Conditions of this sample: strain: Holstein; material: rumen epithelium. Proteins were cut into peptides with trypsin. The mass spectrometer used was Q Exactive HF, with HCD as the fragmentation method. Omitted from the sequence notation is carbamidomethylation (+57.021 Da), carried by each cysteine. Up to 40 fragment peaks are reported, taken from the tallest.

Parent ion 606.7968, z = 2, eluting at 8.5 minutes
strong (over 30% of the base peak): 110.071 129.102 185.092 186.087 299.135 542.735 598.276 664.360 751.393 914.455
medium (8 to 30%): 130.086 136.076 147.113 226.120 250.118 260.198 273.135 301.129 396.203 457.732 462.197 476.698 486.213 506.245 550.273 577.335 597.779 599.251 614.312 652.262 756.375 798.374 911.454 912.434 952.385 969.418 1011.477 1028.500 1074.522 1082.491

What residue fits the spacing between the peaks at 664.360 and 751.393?
Subtraction gives 87.033, which matches the residue mass of serine (S) (87.032).

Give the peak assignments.
129.102 = y1-H2O; 130.086 = y1-NH3; 136.076 = imm Y; 147.113 = y1; 185.092 = b2; 186.087 = int AN; 299.135 = b3; 457.732 = y8(2+); 462.197 = b4; 506.245 = y9-NH3(2+); 550.273 = y10(2+); 577.335 = y5; 664.360 = y6; 751.393 = y7; 914.455 = y8; 1011.477 = y9-NH3; 1028.500 = y9

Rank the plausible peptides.
(+42.01)-AANYSSTSNKK [0.99]